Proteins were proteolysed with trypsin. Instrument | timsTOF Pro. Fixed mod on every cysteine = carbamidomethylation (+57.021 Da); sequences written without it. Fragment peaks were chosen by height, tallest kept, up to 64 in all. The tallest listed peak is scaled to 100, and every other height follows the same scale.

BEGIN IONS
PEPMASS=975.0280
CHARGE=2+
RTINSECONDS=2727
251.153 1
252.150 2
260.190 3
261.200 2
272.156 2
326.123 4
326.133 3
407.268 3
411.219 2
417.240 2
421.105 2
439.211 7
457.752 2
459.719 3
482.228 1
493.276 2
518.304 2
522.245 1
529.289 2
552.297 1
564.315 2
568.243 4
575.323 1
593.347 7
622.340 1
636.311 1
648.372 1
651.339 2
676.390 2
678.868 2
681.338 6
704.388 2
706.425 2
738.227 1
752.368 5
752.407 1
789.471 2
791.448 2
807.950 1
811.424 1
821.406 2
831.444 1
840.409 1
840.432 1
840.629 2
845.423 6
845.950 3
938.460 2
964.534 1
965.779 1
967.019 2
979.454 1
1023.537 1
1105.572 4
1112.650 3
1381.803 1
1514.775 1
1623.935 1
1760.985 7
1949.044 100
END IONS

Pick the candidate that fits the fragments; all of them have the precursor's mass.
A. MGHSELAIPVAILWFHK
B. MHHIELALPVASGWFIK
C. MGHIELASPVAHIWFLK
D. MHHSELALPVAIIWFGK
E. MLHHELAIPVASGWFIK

The answer is C.

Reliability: secure, 99%
Assigned peaks:
326.133 → b(3)
407.268 → y(3)
411.219 → a(4)
439.211 → b(4)
493.276 → internal-HIEL
593.347 → y(4)
678.868 → b(13)²⁺
681.338 → b(6)
704.388 → internal-PVAHIW
706.425 → y(5)
752.368 → b(7)
821.406 → b(8)-H2O
845.423 → b(15)²⁺
1381.803 → y(12)
1623.935 → y(14)
1760.985 → y(15)
1949.044 → parent